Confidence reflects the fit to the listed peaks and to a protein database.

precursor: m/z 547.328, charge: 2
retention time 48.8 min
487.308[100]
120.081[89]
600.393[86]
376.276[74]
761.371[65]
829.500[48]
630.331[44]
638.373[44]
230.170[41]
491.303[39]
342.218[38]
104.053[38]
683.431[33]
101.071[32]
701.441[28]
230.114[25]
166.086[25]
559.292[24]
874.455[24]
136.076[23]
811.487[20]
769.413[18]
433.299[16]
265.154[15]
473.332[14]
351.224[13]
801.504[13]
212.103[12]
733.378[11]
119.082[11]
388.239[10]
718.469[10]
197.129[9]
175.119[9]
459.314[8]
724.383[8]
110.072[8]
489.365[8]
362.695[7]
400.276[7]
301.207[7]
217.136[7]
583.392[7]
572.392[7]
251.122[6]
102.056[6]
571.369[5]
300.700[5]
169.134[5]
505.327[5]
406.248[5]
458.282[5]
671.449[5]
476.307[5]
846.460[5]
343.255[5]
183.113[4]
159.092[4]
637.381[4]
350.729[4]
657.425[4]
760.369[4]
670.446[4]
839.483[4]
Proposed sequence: [TMT6plex]-ASVITQVF [99%]
Modifications: a TMT 6/10/11-plex tag on the N-terminus
Molecular formula: C48[13C]4H85N10[15N]O14
Monoisotopic mass: 1092.6382 Da
Matched intensity: 44%
Bond coverage: 7 of 7
Protein match: Vigilin (Hdlbp, Q9Z1A6)
Taxon: Rattus norvegicus
Measured neutral mass: 1092.641 Da
Order not fixed by the main ion series: none
Ions assigned:
487.308[100] = b3
120.081[89] = F immonium
600.393[86] = b4
376.276[74] = n/a
761.371[65] = n/a
829.500[48] = b6
630.331[44] = n/a
638.373[44] = n/a
230.170[41] = whole tag
491.303[39] = n/a
342.218[38] = n/a
104.053[38] = n/a
683.431[33] = b5-18
101.071[32] = Q immonium
701.441[28] = b5
230.114[25] = n/a
166.086[25] = y1
559.292[24] = n/a
874.455[24] = n/a
136.076[23] = n/a
811.487[20] = b6-18
769.413[18] = n/a
433.299[16] = n/a
265.154[15] = y2
473.332[14] = n/a
351.224[13] = n/a
801.504[13] = a6
212.103[12] = n/a
733.378[11] = n/a
119.082[11] = n/a
388.239[10] = b2
718.469[10] = n/a
197.129[9] = n/a
175.119[9] = n/a
459.314[8] = a3
724.383[8] = n/a
110.072[8] = n/a
489.365[8] = n/a
362.695[7] = n/a
400.276[7] = n/a
301.207[7] = b1
217.136[7] = n/a
583.392[7] = n/a
572.392[7] = n/a
251.122[6] = n/a
102.056[6] = n/a
571.369[5] = n/a
300.700[5] = n/a
169.134[5] = n/a
505.327[5] = n/a
406.248[5] = n/a
458.282[5] = n/a
671.449[5] = n/a
476.307[5] = n/a
846.460[5] = n/a
343.255[5] = n/a
183.113[4] = n/a
159.092[4] = n/a
637.381[4] = n/a
350.729[4] = n/a
657.425[4] = n/a
760.369[4] = n/a
670.446[4] = n/a
839.483[4] = n/a

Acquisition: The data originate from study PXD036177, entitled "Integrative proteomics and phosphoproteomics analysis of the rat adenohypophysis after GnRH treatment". Organism(s): Rattus norvegicus. Sample conditions: material: adenohypophysis; multiplexed conditions: negative control and GnRH (gonadorelin) treated. Peptides were generated by digestion with trypsin. Instrument: Q Exactive HF (fragmentation by HCD).